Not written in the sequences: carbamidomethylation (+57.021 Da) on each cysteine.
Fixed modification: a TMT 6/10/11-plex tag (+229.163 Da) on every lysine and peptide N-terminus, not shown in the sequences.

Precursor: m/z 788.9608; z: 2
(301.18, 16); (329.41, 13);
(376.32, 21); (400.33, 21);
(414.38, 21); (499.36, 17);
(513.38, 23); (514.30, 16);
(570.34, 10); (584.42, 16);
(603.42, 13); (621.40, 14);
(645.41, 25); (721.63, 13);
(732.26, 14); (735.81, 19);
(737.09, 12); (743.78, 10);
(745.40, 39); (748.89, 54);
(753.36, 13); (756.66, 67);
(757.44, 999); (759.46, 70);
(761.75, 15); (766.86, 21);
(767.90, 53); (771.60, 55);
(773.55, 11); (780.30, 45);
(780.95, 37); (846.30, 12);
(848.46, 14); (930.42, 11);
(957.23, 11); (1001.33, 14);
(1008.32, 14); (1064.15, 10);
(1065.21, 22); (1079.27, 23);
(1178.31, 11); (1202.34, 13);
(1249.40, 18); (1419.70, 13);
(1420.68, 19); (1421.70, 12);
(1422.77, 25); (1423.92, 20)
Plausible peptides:
1. ALVAM[Oxidation]NENLK, 0.90
PTMs: oxidation on M5 | Share of listed intensity explained: 3% | Cleavages seen: 3 of 9 | Protein's organism: Homo sapiens | Observed mass: 1575.907 Da | Residues the ladder does not order: A1-L2, A4-L9
Labelled peaks: 376.32 -> y(1), 414.38 -> b(2), 513.38 -> b(3)

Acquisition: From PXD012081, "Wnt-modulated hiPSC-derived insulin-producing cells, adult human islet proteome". The analysed material came from Homo sapiens. Experimental condition: run type: fraction series; material: hiPSC-derived pancreatic endocrine cells and adult pancreatic islets (mixed in TMT pool); extract: basic pH reversed-phase peptide fraction. Proteolysis was carried out with trypsin. The measurements used Orbitrap Fusion as the mass spectrometer and CID for fragmentation. Expect fragment mass errors of up to 0.5 m/z.